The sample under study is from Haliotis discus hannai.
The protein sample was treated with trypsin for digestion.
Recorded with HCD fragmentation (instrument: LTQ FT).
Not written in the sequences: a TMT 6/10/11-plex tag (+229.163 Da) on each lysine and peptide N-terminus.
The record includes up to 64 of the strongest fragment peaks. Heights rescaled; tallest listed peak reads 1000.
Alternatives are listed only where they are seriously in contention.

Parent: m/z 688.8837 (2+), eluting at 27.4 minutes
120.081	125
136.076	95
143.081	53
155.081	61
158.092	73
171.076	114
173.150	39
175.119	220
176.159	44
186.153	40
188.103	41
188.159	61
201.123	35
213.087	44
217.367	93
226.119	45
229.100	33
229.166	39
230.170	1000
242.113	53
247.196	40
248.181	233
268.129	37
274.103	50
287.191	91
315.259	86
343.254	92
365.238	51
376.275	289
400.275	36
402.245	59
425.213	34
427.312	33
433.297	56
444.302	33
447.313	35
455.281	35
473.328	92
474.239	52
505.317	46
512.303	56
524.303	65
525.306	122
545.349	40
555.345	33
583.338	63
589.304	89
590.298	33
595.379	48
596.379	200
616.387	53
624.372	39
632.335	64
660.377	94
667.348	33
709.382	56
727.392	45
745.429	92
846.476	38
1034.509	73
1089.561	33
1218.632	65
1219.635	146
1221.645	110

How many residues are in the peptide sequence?
It contains 10 residues.

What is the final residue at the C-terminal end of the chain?
Arginine (R).

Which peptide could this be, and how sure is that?
LTTAETENLR
Estimated probability: 0.99

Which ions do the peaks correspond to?
230.170: intact tag
175.119: y1
343.254: b1
745.429: b5
315.259: a1
1034.509: y9
158.092: y1-NH3
632.335: y5
402.245: y3
616.387: b4
545.349: b3
846.476: b6
1089.561: b8
444.302: b2